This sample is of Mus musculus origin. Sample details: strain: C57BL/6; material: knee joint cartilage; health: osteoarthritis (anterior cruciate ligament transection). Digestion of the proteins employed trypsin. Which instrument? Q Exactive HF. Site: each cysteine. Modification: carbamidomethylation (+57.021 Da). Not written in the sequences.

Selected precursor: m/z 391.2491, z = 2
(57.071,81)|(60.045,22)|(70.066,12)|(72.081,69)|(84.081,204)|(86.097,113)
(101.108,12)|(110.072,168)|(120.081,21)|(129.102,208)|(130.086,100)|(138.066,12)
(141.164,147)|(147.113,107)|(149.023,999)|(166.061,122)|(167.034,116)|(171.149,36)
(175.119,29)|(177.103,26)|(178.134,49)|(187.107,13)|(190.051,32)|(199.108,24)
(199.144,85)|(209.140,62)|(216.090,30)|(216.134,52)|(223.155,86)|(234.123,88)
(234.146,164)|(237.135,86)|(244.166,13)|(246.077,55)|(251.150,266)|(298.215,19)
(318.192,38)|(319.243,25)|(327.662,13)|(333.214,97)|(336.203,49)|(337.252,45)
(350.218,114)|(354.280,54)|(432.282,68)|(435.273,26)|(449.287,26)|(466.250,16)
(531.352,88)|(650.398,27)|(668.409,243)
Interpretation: LHVVVSK
Assignment confidence: very strong
Also possible: none
Modified residues: none | Formula: C36H64N10O9 | Calculated monoisotopic mass: 780.4858 Da | Error: -2.7 ppm | Share of listed intensity explained: 50% | Bond coverage: 6 of 6 | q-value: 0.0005 | Source protein: Collagen alpha-1(XIV) chain (Col14a1, Q80X19) | Species: Mus musculus
Labelled peaks:
- y1, 147.113
- y2, 234.146
- y3, 333.214
- y4, 432.282
- y5, 531.352
- y6, 668.409
- b2, 251.150
- b3, 350.218
- b4, 449.287
- y1-18, 129.102
- y1-17, 130.086
- y2-18, 216.134
- y6-18, 650.398
- a2, 223.155
- VVV internal, 298.215
- HVV internal, 336.203
- HVVV internal, 435.273
- Imm-S, 60.045
- Imm-V, 72.081
- Imm-K-17, 84.081
- Imm-L/I, 86.097
- Imm-K, 101.108
- Imm-H, 110.072